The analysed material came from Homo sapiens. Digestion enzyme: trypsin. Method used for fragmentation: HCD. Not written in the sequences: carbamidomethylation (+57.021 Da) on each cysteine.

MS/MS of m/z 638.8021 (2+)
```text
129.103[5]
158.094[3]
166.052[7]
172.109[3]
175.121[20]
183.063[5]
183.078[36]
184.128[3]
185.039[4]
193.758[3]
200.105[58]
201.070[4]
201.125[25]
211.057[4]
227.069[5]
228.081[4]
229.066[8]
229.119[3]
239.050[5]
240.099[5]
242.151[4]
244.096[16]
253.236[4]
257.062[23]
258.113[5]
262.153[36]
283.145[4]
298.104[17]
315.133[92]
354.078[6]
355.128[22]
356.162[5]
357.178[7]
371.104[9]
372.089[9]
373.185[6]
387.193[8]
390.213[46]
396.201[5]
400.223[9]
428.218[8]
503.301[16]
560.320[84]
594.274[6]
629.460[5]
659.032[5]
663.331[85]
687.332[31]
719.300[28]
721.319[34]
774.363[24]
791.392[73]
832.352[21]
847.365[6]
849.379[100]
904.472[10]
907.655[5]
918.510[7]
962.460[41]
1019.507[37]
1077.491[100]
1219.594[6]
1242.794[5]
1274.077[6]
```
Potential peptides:
  AQDIQ(deam)CGLQSR	probable
Mods: deamidation on Q5
Chemical formula: C50H85N17O20S
Mass error: +1.5 ppm
Share of listed intensity explained: 38%
From protein: NudC domain-containing protein 2 (NUDCD2, Q8WVJ2)
Residues: 40-50
Taxon: Homo sapiens
Observed mass: 1275.590 Da
Residues the ladder does not order: A1-Q2, Q5-C6
Fragment ions:
```text
129.103[5] (unassigned)
158.094[3] (y1-NH3)
166.052[7] (unassigned)
172.109[3] (a2)
175.121[20] (y1)
183.063[5] (unassigned)
183.078[36] (b2-NH3)
184.128[3] (unassigned)
185.039[4] (unassigned)
193.758[3] (unassigned)
200.105[58] (b2)
201.070[4] (unassigned)
201.125[25] (int(DI-CO))
211.057[4] (unassigned)
227.069[5] (unassigned)
228.081[4] (unassigned)
229.066[8] (unassigned)
229.119[3] (int(DI))
239.050[5] (unassigned)
240.099[5] (unassigned)
242.151[4] (int(LQ))
244.096[16] (int(QD))
253.236[4] (unassigned)
257.062[23] (unassigned)
258.113[5] (unassigned)
262.153[36] (y2)
283.145[4] (unassigned)
298.104[17] (b3-NH3)
315.133[92] (b3)
354.078[6] (unassigned)
355.128[22] (unassigned)
356.162[5] (unassigned)
357.178[7] (int(QDI))
371.104[9] (unassigned)
372.089[9] (unassigned)
373.185[6] (y3-NH3)
387.193[8] (unassigned)
390.213[46] (y3)
396.201[5] (unassigned)
400.223[9] (a4)
428.218[8] (b4)
503.301[16] (y4)
560.320[84] (y5)
594.274[6] (unassigned)
629.460[5] (unassigned)
659.032[5] (unassigned)
663.331[85] (unassigned)
687.332[31] (unassigned)
719.300[28] (unassigned)
721.319[34] (unassigned)
774.363[24] (unassigned)
791.392[73] (unassigned)
832.352[21] (unassigned)
847.365[6] (unassigned)
849.379[100] (unassigned)
904.472[10] (unassigned)
907.655[5] (unassigned)
918.510[7] (unassigned)
962.460[41] (unassigned)
1019.507[37] (unassigned)
1077.491[100] (unassigned)
1219.594[6] (unassigned)
1242.794[5] (unassigned)
1274.077[6] (unassigned)
```